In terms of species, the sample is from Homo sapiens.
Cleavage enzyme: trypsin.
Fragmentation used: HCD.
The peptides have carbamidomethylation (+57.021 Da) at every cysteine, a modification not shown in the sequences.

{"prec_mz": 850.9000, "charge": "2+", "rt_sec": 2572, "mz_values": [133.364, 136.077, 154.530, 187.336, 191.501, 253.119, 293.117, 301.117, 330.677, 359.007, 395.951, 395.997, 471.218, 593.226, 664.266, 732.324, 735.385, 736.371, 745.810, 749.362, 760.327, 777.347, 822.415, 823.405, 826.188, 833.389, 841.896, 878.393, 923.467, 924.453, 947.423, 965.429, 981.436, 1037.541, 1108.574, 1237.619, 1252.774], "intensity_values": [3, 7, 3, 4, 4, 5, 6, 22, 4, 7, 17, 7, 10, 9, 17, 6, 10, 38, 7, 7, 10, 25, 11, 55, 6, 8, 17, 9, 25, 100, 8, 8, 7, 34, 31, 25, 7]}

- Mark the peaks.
  * 136.08 = imm. Y
* 293.12 = int EY
* 301.12 = b3
* 593.23 = b5
* 664.27 = b6
* 736.37 = y6
* 760.33 = b7-NH3
* 777.35 = b7
* 823.41 = y7
* 841.90 = precursor-H2O++
* 878.39 = b8
* 924.45 = y8
* 947.42 = b9-H2O
* 965.43 = b9
* 1037.54 = y9
* 1108.57 = y10
* 1237.62 = y11

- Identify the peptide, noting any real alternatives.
  GNEYEALTSPQ[Deamidated]TSFR 0.99

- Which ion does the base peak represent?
  Peak at m/z 924.453, assigned y8: the last 8 residues (TSPQTSFR), charge 1+.